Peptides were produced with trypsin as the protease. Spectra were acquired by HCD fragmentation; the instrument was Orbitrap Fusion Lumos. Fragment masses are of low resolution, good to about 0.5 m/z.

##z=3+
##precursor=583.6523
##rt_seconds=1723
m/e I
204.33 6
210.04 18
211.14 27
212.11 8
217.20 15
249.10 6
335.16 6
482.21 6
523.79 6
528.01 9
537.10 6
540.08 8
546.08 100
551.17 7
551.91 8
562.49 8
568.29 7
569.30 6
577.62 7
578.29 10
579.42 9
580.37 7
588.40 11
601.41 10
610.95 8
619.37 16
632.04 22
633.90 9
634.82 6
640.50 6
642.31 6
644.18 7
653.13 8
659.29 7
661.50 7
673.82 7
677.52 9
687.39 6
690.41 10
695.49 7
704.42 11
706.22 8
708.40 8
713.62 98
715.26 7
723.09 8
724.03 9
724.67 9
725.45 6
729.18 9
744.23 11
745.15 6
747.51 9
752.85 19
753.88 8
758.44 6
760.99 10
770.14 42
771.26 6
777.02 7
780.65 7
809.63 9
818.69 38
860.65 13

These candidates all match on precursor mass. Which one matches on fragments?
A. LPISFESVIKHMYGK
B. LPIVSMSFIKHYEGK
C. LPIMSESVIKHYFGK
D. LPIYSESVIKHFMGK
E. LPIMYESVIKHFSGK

Answer: D (LPIYSESVIKHFMGK). The counts of b and y ions that match are 7 for A, 8 for B, 7 for C, 14 for D and 6 for E.

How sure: 0.99
Fragment ions:
204.33	y2+
335.16	y3+
482.21	y4+
619.37	y5+
747.51	y6+
860.65	y7+
588.40	y10++
632.04	y11++
713.62	y12++
770.14	y13++
818.69	y14++
546.08	y14+++
211.14	b2+
601.41	y5-H2O+
809.63	y14-H2O++